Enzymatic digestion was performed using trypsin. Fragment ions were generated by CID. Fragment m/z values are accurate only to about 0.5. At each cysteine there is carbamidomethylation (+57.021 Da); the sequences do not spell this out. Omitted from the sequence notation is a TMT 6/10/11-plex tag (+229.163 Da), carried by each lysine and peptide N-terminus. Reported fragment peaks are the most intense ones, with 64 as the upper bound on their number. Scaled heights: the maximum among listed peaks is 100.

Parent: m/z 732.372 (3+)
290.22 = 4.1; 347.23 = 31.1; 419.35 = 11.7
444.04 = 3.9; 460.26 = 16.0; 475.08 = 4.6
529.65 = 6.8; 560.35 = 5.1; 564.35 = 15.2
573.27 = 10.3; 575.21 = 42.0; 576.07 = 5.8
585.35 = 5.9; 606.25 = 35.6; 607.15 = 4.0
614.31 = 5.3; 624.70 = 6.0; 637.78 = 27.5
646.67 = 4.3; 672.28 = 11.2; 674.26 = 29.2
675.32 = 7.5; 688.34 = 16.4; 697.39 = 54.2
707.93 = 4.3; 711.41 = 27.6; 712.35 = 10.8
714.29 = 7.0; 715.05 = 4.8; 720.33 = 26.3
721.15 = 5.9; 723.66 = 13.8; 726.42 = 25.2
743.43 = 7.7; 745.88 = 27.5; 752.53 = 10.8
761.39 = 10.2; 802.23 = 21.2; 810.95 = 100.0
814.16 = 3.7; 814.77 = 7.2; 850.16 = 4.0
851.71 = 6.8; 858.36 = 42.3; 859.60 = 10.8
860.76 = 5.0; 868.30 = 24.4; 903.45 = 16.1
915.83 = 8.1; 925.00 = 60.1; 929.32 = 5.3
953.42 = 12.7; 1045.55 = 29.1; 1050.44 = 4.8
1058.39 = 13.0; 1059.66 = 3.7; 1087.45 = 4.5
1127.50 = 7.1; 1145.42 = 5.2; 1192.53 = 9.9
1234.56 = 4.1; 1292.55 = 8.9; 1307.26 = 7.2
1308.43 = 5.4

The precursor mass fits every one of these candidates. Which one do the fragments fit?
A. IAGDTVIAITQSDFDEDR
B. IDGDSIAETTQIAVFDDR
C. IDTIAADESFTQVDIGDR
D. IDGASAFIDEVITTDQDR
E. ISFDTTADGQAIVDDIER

C.

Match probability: 0.99
Peak labels: 290.22 = y2, 347.23 = y3, 460.26 = y4, 560.35 = y10-H2O^2, 564.35 = b9-H2O^2, 573.27 = b9^2, 575.21 = y5, 576.07 = y5 M+1, 624.70 = y11-H2O^2, 637.78 = b10-H2O^2, 646.67 = b10^2, 672.28 = b4, 674.26 = y6, 675.32 = y6 M+1, 688.34 = b11-H2O^2, 697.39 = b11^2, 743.43 = b5, 752.53 = b12-H2O^2, 761.39 = b12^2, 802.23 = y7, 810.95 = b13^2, 868.30 = b14^2, 903.45 = y8, 915.83 = b15-H2O^2, 925.00 = b15^2, 929.32 = b7, 953.42 = b16^2, 1050.44 = y9, 1058.39 = b8, 1127.50 = b9-H2O, 1145.42 = b9, 1292.55 = b10